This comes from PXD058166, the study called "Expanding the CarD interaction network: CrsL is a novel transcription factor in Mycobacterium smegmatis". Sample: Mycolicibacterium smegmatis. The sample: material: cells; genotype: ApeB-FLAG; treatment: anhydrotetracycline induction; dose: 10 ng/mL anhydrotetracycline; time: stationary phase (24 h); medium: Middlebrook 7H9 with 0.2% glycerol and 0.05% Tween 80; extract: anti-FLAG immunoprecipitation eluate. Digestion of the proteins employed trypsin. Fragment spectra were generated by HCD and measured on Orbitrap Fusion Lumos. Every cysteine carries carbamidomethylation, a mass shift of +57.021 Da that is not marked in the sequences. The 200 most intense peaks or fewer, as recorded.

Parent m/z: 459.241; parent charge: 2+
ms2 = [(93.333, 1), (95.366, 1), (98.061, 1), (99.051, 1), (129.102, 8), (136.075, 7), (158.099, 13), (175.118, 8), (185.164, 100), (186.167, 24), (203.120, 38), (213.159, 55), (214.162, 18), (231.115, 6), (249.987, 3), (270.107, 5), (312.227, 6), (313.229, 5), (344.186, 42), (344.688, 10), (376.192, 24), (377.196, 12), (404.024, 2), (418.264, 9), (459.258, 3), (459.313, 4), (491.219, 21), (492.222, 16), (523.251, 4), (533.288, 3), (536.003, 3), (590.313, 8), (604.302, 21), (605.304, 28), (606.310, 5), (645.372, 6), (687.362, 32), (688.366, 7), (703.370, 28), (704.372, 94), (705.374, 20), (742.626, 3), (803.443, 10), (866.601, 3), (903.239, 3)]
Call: MVPGDLGTK (confidence 0.99)
Calculated mass: 916.4688 Da
Intensity explained: 23%
Bonds covered: 4 of 8
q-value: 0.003
Organism: Mycolicibacterium smegmatis
Observed mass: 916.467 Da
What each peak is:
  129.102 y1-H2O
  203.120 a2
  231.115 b2
  270.107 PGD internal
  344.186 y7++
  344.688 y7++ isotope
  418.264 y4
  533.288 y5
  590.313 y6
  687.362 y7
  688.366 y7 isotope